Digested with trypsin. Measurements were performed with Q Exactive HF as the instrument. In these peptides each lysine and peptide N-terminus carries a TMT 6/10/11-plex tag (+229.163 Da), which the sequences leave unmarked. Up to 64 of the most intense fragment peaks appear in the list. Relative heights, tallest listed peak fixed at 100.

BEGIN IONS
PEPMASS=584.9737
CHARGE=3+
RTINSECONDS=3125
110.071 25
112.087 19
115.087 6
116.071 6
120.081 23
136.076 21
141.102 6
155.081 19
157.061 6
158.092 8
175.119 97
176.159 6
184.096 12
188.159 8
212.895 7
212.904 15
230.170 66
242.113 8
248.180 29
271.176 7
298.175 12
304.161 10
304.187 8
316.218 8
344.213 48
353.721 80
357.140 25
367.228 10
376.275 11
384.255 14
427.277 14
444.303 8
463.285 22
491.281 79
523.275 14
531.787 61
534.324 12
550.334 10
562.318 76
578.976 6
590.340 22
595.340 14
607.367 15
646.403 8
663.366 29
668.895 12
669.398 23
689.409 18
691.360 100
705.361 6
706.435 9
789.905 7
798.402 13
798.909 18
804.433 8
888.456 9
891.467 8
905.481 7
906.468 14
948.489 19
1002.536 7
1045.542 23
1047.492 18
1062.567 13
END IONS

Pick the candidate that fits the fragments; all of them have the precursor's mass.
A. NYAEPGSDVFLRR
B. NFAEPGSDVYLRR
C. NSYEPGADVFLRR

It is B, NFAEPGSDVYLRR. In terms of matched b and y ions, the counts are 5 for A, 15 for B and 5 for C.

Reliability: very high
What each peak is:
- immonium R-NH3, 112.087
- immonium F, 120.081
- immonium Y, 136.076
- int. PG, 155.081
- y(1)-NH3+, 158.092
- y(1)+, 175.119
- tag ion, 230.170
- int. PGS, 242.113
- y(4)++, 304.187
- a(1)+, 316.218
- b(1)+, 344.213
- y(5)++, 353.721
- int. PGSD, 357.140
- y(3)-NH3+, 427.277
- y(3)+, 444.303
- a(2)+, 463.285
- b(2)+, 491.281
- y(9)-NH3++, 523.275
- y(9)++, 531.787
- a(3)+, 534.324
- b(3)+, 562.318
- precursor-H2O+++, 578.976
- y(4)-NH3+, 590.340
- y(4)+, 607.367
- a(4)+, 663.366
- y(5)-NH3+, 689.409
- b(4)+, 691.360
- y(12)++, 705.361
- y(5)+, 706.435
- b(12)++, 789.905
- y(6)-NH3+, 804.433
- y(7)-NH3+, 891.467
- y(8)-NH3+, 948.489
- y(9)-NH3+, 1045.542
- b(8)+, 1047.492
- y(9)+, 1062.567